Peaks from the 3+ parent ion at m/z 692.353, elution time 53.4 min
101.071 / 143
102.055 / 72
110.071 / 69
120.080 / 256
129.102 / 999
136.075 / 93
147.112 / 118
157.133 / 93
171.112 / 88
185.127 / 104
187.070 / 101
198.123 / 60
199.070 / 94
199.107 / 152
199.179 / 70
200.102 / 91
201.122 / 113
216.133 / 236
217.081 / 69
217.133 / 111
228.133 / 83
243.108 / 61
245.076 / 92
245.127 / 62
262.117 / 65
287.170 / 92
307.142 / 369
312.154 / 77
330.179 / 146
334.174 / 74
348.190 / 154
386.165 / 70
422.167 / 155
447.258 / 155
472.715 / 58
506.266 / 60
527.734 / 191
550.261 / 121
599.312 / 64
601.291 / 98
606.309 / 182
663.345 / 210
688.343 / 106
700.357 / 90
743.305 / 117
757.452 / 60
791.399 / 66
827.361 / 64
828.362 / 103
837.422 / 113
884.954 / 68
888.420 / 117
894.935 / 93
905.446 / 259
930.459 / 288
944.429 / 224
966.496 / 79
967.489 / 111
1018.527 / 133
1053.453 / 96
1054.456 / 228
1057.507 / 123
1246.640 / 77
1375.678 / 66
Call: SKADAQVEDLLNQLKDC(cam)K
Reliability: firm, 99%
Calculated mass: 2074.0365 Da; Matched intensity: 62%; Protein match: Major antigen-like (LOC116302485, A0A6P8ILG1); Order taken from the database: S1-K2, A5-Q6
Matched peaks:
101.071 → immonium Q
102.055 → immonium E
129.102 → y1-H2O
147.112 → y1
187.070 → int. AD
198.123 → b2-H2O
199.107 → b2-NH3
200.102 → int. AQ
216.133 → b2
217.081 → int. ED-CO
228.133 → int. QV
243.108 → int. NQ
245.076 → int. ED
287.170 → b3
307.142 → y2
386.165 → int. ADAQ
422.167 → y3
472.715 → b9^2
550.261 → y4
601.291 → b6
663.345 → y5
688.343 → y11^2
700.357 → b7
791.399 → y6
837.422 → y14^2
884.954 → b16^2
888.420 → y7-NH3
894.935 → y15^2
905.446 → y7
930.459 → y16^2
944.429 → b9
1018.527 → y8
1057.507 → b10
1246.640 → y10
1375.678 → y11

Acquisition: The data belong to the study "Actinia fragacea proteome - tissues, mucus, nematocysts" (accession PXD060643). The biological source of the sample is Actinia fragacea. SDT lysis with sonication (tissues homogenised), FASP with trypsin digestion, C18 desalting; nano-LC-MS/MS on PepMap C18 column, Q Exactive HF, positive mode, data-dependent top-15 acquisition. Cleaved with trypsin. Run on Q Exactive HF.